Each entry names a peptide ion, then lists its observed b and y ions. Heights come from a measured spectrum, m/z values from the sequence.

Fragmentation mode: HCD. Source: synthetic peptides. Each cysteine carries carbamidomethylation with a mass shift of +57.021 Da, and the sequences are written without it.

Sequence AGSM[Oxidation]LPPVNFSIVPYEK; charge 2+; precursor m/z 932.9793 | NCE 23
147.113 1.2 [y(1)]
276.155 0.8 [y(2)]
363.133 8.7 [b(4)]
439.219 0.4 [y(3)]
476.217 42.6 [b(5)]
536.271 46.1 [y(4)]
573.270 5.7 [b(6)]
635.340 9.6 [y(5)]
646.848 0.4 [y(11) 2+]
695.374 43.7 [y(12) 2+]
751.916 2.8 [y(13) 2+]
769.391 7.8 [b(8)]
825.434 2.5 [y(14) 2+]
835.456 4.5 [y(7)]
868.950 2.3 [y(15) 2+]
883.434 2.5 [b(9)]
897.461 0.5 [y(16) 2+]
982.524 3.9 [y(8)]
1030.503 3.8 [b(10)]
1096.567 9.8 [y(9)]
1230.619 4.6 [b(12)]
1292.688 9.8 [y(11)]
1329.687 24.3 [b(13)]
1389.741 100.0 [y(12)]
1502.825 4.9 [y(13)]
1589.803 0.6 [b(15)]

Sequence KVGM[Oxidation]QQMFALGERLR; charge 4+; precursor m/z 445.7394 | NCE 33
175.119 15.4 [y(1)]
216.617 1.7 [b(4) 2+]
222.656 4.2 [y(3) 2+]
228.171 5.0 [b(2)]
272.168 2.1 [y(7) 3+]
280.647 11.1 [b(5) 2+]
285.192 5.2 [b(3)]
287.177 0.6 [y(4) 2+]
288.203 3.9 [y(2)]
315.688 6.9 [y(5) 2+]
321.191 1.0 [y(8) 3+]
344.676 4.4 [b(6) 2+]
372.230 17.8 [y(6) 2+]
407.748 52.7 [y(7) 2+]
410.196 0.5 [b(7) 2+]
432.228 5.7 [b(4)]
444.304 1.9 [y(3)]
481.283 100.0 [y(8) 2+]
546.803 55.9 [y(9) 2+]
560.286 5.6 [b(5)]
573.347 0.5 [y(4)]
610.832 7.6 [y(10) 2+]
630.368 3.4 [y(5)]
674.861 2.0 [y(11) 2+]
688.345 5.8 [b(6)]
743.452 1.8 [y(6)]
814.489 1.4 [y(7)]
819.385 1.0 [b(7)]
961.558 0.4 [y(8)]

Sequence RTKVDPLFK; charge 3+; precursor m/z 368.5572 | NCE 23
147.113 12.0 [y(1)]
243.163 9.9 [b(4) 2+]
252.663 15.7 [y(4) 2+]
258.156 3.0 [b(2)]
294.181 22.3 [y(2)]
300.677 100.0 [b(5) 2+]
310.176 3.0 [y(5) 2+]
349.203 4.0 [b(6) 2+]
359.710 0.7 [y(6) 2+]
386.251 13.9 [b(3)]
405.745 22.4 [b(7) 2+]
407.265 5.8 [y(3)]
479.279 9.3 [b(8) 2+]
485.319 8.6 [b(4)]
504.318 72.9 [y(4)]
600.346 14.9 [b(5)]
619.345 10.5 [y(5)]
718.413 1.8 [y(6)]
810.483 2.8 [b(7)]

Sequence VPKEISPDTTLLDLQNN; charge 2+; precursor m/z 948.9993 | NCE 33
133.061 20.6 [y(1)]
197.128 23.0 [b(2)]
247.104 38.5 [y(2)]
325.223 22.2 [b(3)]
375.162 48.5 [y(3)]
454.266 53.4 [b(4)]
488.246 13.7 [y(4)]
534.782 34.1 [b(10) 2+]
567.350 71.6 [b(5)]
591.324 41.6 [b(11) 2+]
647.866 13.5 [b(12) 2+]
654.382 97.4 [b(6)]
705.380 100.0 [b(13) 2+]
716.357 5.7 [y(6)]
751.435 4.8 [b(7)]
761.922 13.0 [b(14) 2+]
825.951 5.3 [b(15) 2+]
866.462 24.0 [b(8)]
967.509 28.3 [b(9)]
1068.557 59.0 [b(10)]
1181.641 70.5 [b(11)]
1243.616 7.1 [y(11)]
1294.725 58.9 [b(12)]
1409.752 70.8 [b(13)]
1522.836 28.9 [b(14)]
1650.895 11.9 [b(15)]

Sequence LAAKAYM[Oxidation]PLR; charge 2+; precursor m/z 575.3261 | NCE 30
175.119 21.5 [y(1)]
185.128 43.7 [b(2)]
256.166 13.4 [b(3)]
384.261 12.4 [b(4)]
385.256 22.2 [y(3)]
447.747 37.7 [y(7) 2+]
455.298 21.9 [b(5)]
483.266 69.9 [y(8) 2+]
518.784 49.0 [y(9) 2+]
532.291 10.2 [y(4)]
618.361 2.6 [b(6)]
695.354 47.5 [y(5)]
765.396 7.3 [b(7)]
766.392 100.0 [y(6)]
894.487 22.2 [y(7)]
965.524 19.2 [y(8)]
1036.561 5.1 [y(9)]

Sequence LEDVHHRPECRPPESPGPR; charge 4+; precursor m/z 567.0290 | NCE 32
175.119 2.3 [y(1)]
213.627 1.1 [y(4) 2+]
243.134 10.1 [b(2)]
358.161 9.9 [b(3)]
418.717 3.0 [y(8) 2+]
426.246 2.9 [y(4)]
444.228 3.0 [b(7) 2+]
512.256 8.5 [y(13) 3+]
513.278 5.4 [y(5)]
557.943 32.9 [y(14) 3+]
576.783 14.9 [y(10) 2+]
594.288 6.7 [b(5)]
603.629 39.3 [y(15) 3+]
613.957 1.0 [b(15) 3+]
636.652 29.5 [y(16) 3+]
641.304 1.3 [y(11) 2+]
665.315 1.5 [b(17) 3+]
674.994 100.0 [y(17) 3+]
689.830 13.0 [y(12) 2+]
718.008 85.4 [y(18) 3+]
836.410 7.3 [y(14) 2+]
836.426 7.3 [y(8)]
876.915 1.1 [b(14) 2+]

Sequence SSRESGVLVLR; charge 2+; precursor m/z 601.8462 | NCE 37
175.071 15.0 [b(2)]
175.119 100.0 [y(1)]
288.203 15.0 [y(2)]
302.638 0.6 [b(6) 2+]
331.172 14.7 [b(3)]
352.172 2.8 [b(7) 2+]
387.271 10.7 [y(3)]
408.714 4.9 [b(8) 2+]
458.248 2.3 [b(9) 2+]
460.215 5.6 [b(4)]
500.355 18.4 [y(4)]
514.814 8.1 [y(9) 2+]
547.247 2.3 [b(5)]
558.330 5.5 [y(10) 2+]
599.424 8.4 [y(5)]
604.269 8.0 [b(6)]
656.445 29.5 [y(6)]
703.337 41.3 [b(7)]
743.477 54.2 [y(7)]
816.421 60.4 [b(8)]
872.520 49.9 [y(8)]
915.489 37.9 [b(9)]
1028.573 16.2 [b(10)]

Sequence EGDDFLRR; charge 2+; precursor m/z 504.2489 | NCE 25
175.119 27.2 [y(1)]
296.190 100.0 [y(4) 2+]
353.703 89.3 [y(5) 2+]
411.217 10.3 [y(6) 2+]
417.125 7.0 [b(4)]
439.728 72.0 [y(7) 2+]
591.373 3.8 [y(4)]
833.379 18.8 [b(7)]

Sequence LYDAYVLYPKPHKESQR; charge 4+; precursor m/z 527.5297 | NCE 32
175.119 6.3 [y(1)]
277.155 14.6 [b(2)]
324.177 2.3 [y(5) 2+]
369.540 2.7 [y(9) 3+]
390.210 5.3 [y(3)]
392.182 6.6 [b(3)]
392.707 3.5 [y(6) 2+]
423.895 3.2 [y(10) 3+]
441.233 35.1 [y(7) 2+]
461.589 1.8 [y(11) 3+]
463.219 3.7 [b(4)]
494.612 6.0 [y(12) 3+]
505.281 12.7 [y(8) 2+]
519.252 9.2 [y(4)]
548.967 10.0 [y(13) 3+]
553.807 97.5 [y(9) 2+]
572.646 5.4 [y(14) 3+]
573.303 2.1 [b(14) 3+]
610.988 10.6 [y(15) 3+]
635.339 76.9 [y(10) 2+]
647.347 7.6 [y(5)]
665.343 6.2 [y(16) 3+]
691.881 100.0 [y(11) 2+]
725.350 5.0 [b(6)]
741.415 67.0 [y(12) 2+]
784.406 1.8 [y(6)]
822.946 20.4 [y(13) 2+]
858.465 11.7 [y(14) 2+]
881.459 39.7 [y(7)]
915.979 6.0 [y(15) 2+]
1009.554 4.6 [y(8)]
1106.607 11.7 [y(9)]

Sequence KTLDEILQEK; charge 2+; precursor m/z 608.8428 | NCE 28
147.113 17.3 [y(1)]
230.150 16.4 [b(2)]
276.155 21.4 [y(2)]
343.234 5.4 [b(3)]
404.214 16.8 [y(3)]
407.239 1.6 [b(7) 2+]
458.261 19.2 [b(4)]
494.271 1.1 [y(8) 2+]
517.298 23.2 [y(4)]
535.790 1.9 [b(9) 2+]
544.795 1.1 [y(9) 2+]
587.304 7.9 [b(5)]
630.382 15.5 [y(5)]
700.388 17.7 [b(6)]
759.425 32.8 [y(6)]
813.472 19.9 [b(7)]
874.452 39.6 [y(7)]
941.530 15.4 [b(8)]
987.536 72.2 [y(8)]
1070.573 27.9 [b(9)]
1088.583 100.0 [y(9)]